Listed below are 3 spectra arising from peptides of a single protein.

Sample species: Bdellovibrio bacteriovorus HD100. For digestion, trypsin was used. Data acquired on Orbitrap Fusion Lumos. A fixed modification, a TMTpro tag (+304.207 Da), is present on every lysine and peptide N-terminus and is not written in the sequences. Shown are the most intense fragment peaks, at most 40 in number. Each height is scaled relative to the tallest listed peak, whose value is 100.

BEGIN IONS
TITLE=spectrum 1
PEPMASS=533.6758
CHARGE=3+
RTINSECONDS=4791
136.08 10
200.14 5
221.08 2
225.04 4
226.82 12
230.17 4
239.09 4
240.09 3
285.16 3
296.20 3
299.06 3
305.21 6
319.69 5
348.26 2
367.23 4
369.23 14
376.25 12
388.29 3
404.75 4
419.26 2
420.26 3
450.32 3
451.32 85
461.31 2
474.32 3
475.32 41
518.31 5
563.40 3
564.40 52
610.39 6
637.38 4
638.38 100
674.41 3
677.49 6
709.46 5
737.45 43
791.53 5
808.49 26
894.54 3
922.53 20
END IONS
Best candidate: AVYVANLIK
Reliability: confident, 99%
Fragment matches: b3+ (638.38); y1+ (451.32); y2+ (564.40); b4+ (737.45); b2+ (475.32); b5+ (808.49); b6+ (922.53); b1+ (376.25); immonium Y (136.08); whole tag (305.21); y3+ (677.49); a3+ (610.39); a4+ (709.46); y4+ (791.53); VAN internal (285.16); a6+ (894.54); a1+ (348.26)

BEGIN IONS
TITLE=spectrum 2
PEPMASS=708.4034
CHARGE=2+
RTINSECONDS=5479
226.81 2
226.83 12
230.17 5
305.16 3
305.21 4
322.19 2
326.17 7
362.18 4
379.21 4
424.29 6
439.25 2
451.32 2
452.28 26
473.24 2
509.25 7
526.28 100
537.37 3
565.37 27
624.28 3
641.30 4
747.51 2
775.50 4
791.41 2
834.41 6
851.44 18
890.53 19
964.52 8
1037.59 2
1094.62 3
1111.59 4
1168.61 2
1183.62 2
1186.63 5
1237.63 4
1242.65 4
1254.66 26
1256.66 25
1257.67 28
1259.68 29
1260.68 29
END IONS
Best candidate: FLPIDFGFR
Reliability: confident, 99%
Fragment matches: y4+ (526.28); b2+ (565.37); b1+ (452.28); b5+ (890.53); y7+ (851.44); y8+ (964.52); PID internal (326.17); y4-NH3+ (509.25); y7-NH3+ (834.41); a1+ (424.29); whole tag (305.21); y3-NH3+ (362.18); b4+ (775.50); y3+ (379.21); y5+ (641.30); y2-NH3+ (305.16); a2+ (537.37); y5-NH3+ (624.28); b7+ (1094.62); PIDF internal (473.24); b6+ (1037.59); a4+ (747.51); LPID internal (439.25); y2+ (322.19)

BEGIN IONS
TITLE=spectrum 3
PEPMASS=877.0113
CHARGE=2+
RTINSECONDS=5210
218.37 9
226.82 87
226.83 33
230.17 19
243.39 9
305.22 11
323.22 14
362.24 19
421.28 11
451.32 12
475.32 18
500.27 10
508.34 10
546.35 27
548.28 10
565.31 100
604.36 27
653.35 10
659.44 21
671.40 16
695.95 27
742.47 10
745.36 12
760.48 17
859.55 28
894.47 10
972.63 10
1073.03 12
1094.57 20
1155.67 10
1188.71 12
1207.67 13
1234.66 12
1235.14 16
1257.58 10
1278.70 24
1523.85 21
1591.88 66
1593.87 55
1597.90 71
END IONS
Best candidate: GLALTVITDNYLR
Reliability: confident, 99%
Fragment matches: y4+ (565.31); b6+ (859.55); b3+ (546.35); y11+ (1278.70); b4+ (659.44); y9+ (1094.57); b1+ (362.24); b2+ (475.32); b5+ (760.48); y10+ (1207.67); b9+ (1188.71); whole tag (305.22); y4-NH3+ (548.28); b7+ (972.63); y7+ (894.47); b5-H2O+ (742.47)

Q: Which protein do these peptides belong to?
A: Uncharacterized protein (Bd1448, Q6MN17).

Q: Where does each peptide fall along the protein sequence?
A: AVYVANLIK (55-63), GLALTVITDNYLR (622-634), FLPIDFGFR (912-920).

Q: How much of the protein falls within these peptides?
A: 31 of 943 residues covered (3%).